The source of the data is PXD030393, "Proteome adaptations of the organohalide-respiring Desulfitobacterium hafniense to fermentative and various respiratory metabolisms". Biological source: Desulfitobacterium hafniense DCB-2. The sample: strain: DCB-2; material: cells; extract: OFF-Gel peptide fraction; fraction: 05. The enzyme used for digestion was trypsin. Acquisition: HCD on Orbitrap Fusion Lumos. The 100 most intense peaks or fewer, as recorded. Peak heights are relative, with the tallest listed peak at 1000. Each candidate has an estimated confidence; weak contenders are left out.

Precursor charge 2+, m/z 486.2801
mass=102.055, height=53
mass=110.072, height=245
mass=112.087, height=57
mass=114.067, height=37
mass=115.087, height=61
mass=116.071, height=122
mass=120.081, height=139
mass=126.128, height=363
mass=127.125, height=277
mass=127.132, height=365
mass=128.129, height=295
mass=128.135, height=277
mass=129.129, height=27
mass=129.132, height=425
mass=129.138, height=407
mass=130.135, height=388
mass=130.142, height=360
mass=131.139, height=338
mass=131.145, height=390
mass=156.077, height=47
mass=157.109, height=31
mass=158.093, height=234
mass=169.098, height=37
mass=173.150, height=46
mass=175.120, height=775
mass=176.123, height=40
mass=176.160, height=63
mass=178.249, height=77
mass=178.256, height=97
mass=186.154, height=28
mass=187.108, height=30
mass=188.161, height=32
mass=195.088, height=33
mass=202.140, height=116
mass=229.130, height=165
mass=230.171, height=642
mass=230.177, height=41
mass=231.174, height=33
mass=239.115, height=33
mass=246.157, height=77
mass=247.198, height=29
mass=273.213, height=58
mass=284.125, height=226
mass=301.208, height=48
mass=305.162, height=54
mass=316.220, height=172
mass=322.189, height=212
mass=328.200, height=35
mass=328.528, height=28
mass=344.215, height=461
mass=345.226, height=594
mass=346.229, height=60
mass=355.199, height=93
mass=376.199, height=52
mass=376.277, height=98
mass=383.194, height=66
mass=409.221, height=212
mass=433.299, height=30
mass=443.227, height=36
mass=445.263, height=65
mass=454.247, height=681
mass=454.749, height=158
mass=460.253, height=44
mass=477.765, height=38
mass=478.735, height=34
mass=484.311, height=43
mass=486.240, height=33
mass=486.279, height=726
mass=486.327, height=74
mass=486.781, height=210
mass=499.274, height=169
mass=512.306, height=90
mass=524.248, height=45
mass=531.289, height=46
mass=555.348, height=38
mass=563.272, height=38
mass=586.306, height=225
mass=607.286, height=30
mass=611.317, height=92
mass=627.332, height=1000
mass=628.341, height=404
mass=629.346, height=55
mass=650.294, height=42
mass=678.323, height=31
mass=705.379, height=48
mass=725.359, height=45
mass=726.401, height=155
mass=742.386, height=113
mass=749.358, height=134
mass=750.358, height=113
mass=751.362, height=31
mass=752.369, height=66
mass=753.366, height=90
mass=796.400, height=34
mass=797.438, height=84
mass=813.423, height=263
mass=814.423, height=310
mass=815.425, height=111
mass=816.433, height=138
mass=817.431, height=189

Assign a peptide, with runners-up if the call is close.
(+229.16)-NPADVAR
Probability: 99%
Other possibilities: none

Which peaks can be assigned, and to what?
  112.087 imm R-NH3
  126.128 reporter
  127.125 reporter
  127.132 reporter
  128.129 reporter
  128.135 reporter
  129.129 reporter
  129.132 reporter
  129.138 reporter
  130.135 reporter
  130.142 reporter
  131.139 reporter
  131.145 reporter
  157.109 y_1-H2O
  158.093 y_1-NH3
  175.120 y_1
  176.123 y_1 iso1
  229.130 y_2-NH3
  230.171 cleaved tag
  231.174 cleaved tag iso1
  246.157 y_2
  284.125 internal PAD
  316.220 a_1
  328.200 y_3-NH3
  344.215 b_1
  345.226 y_3
  346.229 y_3 iso1
  383.194 internal PADV
  443.227 y_4-NH3
  460.253 y_4
  477.765 prec-NH3^2+
  484.311 a_3
  486.279 prec^2+
  486.781 prec^2+ iso1
  512.306 b_3
  531.289 y_5
  611.317 y_6-NH3
  627.332 b_4
  628.341 b_4 iso1
  629.346 b_4 iso2
  726.401 b_5
  797.438 b_6